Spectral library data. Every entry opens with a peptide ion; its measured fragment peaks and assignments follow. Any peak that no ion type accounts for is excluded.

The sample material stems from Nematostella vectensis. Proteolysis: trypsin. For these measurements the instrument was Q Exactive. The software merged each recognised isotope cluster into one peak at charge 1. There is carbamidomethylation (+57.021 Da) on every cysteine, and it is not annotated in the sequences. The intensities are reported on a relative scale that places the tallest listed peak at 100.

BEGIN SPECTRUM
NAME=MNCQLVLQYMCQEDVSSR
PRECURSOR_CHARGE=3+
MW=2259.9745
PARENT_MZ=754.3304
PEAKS
> 175.12; 18 <y1>
> 242.15; 27 <QL internal>
> 262.15; 12 <y2>
> 289.10; 15 <CQ internal>
> 341.22; 7 <QLV internal>
> 349.18; 34 <y3>
> 402.18; 11 <y7-17^2+>
> 403.14; 6 <NCQ internal>
> 406.12; 6 <b3>
> 448.25; 24 <y4>
> 534.18; 8 <b4>
> 563.28; 31 <y5>
> 630.24; 8 <b5-17>
> 647.27; 22 <b5>
> 692.32; 36 <y6>
> 692.79; 6 <y11-18^2+>
> 729.30; 16 <b6-17>
> 746.33; 43 <b6>
> 802.36; 6 <y7-18>
> 803.36; 13 <y7-17>
> 820.37; 36 <y7>
> 842.40; 11 <b7-17>
> 859.42; 9 <b7>
> 963.39; 11 <y8-17>
> 980.41; 100 <y8>
> 987.48; 17 <b8>
> 1111.45; 31 <y9>
> 1150.54; 10 <b9>
> 1274.51; 58 <y10>
> 1402.57; 5 <y11>
END SPECTRUM
Confidence in the match: 0.99

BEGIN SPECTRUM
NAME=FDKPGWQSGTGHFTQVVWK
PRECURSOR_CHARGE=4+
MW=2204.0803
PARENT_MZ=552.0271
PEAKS
> 155.08; 22 <PG internal>
> 159.09; 93 <immonium W>
> 235.11; 24 <a2>
> 244.13; 12 <DK internal>
> 263.10; 21 <b2>
> 316.17; 16 <y2-17>
> 333.19; 82 <y2>
> 341.16; 27 <PGW internal>
> 432.26; 18 <y3>
> 469.22; 13 <PGWQ internal>
> 731.35; 8 <b6>
> 760.43; 34 <y6>
> 899.44; 13 <y16-17^2+>
> 907.50; 23 <y7>
> 1259.65; 23 <y11>
> 1346.68; 65 <y12>
> 1457.72; 54 <y13-17>
> 1797.88; 12 <y16-17>
> 1814.90; 100 <y16>
> 1942.99; 22 <y17>
END SPECTRUM
Confidence in the match: 0.99

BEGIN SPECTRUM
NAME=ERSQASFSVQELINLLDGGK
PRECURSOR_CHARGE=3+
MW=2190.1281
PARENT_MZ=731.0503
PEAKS
> 261.16; 31 <y3>
> 286.14; 100 <LDG internal>
> 339.17; 10 <VQE-18 internal>
> 357.18; 88 <VQE internal>
> 376.18; 28 <y4>
> 438.20; 12 <b8-18^2+>
> 489.27; 21 <y5>
> 572.27; 19 <b5>
> 602.35; 10 <y6>
> 659.31; 19 <b6>
> 716.40; 56 <y7>
> 789.35; 25 <b7-17>
> 806.38; 21 <b7>
> 829.48; 61 <y8>
> 875.40; 34 <b8-18>
> 893.42; 27 <b8>
> 942.57; 44 <y9>
> 1071.60; 23 <y10>
> 1199.66; 17 <y11>
> 1249.58; 25 <b11>
END SPECTRUM
Confidence in the match: 0.99

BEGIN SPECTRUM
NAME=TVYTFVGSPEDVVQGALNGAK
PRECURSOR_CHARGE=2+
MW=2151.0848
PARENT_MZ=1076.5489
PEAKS
> 173.13; 12 <a2>
> 201.12; 13 <b2>
> 247.11; 6 <YT-18 internal>
> 249.12; 6 <TF internal>
> 265.12; 5 <YT internal>
> 275.17; 6 <y3>
> 330.18; 4 <TFV-18 internal>
> 346.17; 4 <b3-18>
> 348.19; 4 <TFV internal>
> 364.19; 9 <b3>
> 389.22; 8 <y4>
> 394.18; 9 <YTF-18 internal>
> 412.18; 4 <YTF internal>
> 447.22; 18 <b4-18>
> 465.23; 12 <b4>
> 502.30; 9 <y5>
> 594.29; 23 <b5-18>
> 612.30; 8 <b5>
> 630.36; 24 <y7>
> 693.36; 13 <b6-18>
> 711.37; 7 <b6>
> 741.39; 8 <y8-17>
> 750.38; 5 <b7-18>
> 758.42; 15 <y8>
> 837.41; 7 <b8-18>
> 857.48; 15 <y9>
> 956.55; 10 <y10>
> 1071.58; 7 <y11>
> 1280.65; 6 <y13-17>
> 1297.67; 92 <y13>
> 1384.70; 28 <y14>
> 1423.72; 11 <y15-18>
> 1441.72; 100 <y15>
> 1522.78; 4 <y16-18>
> 1540.79; 31 <y16>
> 1687.86; 7 <y17>
> 1788.90; 4 <y18>
END SPECTRUM
Confidence in the match: 0.99